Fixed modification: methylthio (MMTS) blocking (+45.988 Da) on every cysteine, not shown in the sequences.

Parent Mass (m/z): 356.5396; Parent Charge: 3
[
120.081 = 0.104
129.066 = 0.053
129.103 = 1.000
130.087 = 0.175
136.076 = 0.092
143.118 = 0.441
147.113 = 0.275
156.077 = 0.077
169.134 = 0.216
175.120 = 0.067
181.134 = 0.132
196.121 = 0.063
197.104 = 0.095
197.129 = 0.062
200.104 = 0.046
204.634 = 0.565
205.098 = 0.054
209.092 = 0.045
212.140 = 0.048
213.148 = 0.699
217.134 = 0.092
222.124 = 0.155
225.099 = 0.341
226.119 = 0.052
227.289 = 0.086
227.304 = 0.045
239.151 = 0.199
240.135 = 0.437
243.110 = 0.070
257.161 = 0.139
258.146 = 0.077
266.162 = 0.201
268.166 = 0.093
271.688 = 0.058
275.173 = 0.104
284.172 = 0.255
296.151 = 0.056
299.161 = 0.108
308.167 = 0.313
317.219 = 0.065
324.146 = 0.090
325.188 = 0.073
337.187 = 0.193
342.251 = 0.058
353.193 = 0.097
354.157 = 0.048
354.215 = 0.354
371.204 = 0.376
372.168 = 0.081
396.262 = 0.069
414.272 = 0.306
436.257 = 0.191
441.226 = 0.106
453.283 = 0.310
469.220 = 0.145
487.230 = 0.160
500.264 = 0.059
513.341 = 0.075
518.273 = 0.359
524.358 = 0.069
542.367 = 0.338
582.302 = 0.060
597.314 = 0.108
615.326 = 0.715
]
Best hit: KQPVPFSHK, probability 0.99
Calculated mass: 1066.5924 Da
Backbone bonds with an ion: 7 of 8
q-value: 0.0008
Precursor neutral mass: 1066.597 Da
Ion assignments:
* 120.081 = b2-H2O++
* 129.103 = y1-H2O
* 130.087 = y1-NH3
* 147.113 = y1
* 169.134 = int. PV-CO
* 197.104 = int. SH-CO
* 197.129 = int. PV
* 225.099 = int. SH
* 226.119 = int. QP
* 239.151 = b2-H2O
* 240.135 = b2-NH3
* 257.161 = b2
* 266.162 = y2-H2O
* 284.172 = y2
* 299.161 = y5-H2O++
* 308.167 = y5++
* 325.188 = int. QPV
* 337.187 = b3-NH3
* 353.193 = y3-H2O
* 354.157 = int. FSH-H2O
* 354.215 = b3
* 371.204 = y3
* 372.168 = int. FSH
* 436.257 = b4-NH3
* 453.283 = b4
* 469.220 = int. PFSH
* 500.264 = y4-H2O
* 518.273 = y4
* 597.314 = y5-H2O
* 615.326 = y5

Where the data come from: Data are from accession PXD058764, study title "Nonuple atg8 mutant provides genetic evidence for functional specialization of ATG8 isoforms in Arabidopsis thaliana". The sample under study is from Arabidopsis thaliana. Sample details: strain: Col-0; material: seedlings, 7-day-old; extract: streptavidin pull-down of biotinylated proteins, on-bead trypsin digest. Cleaved with trypsin. Run on Orbitrap Exploris 480, fragmented with HCD.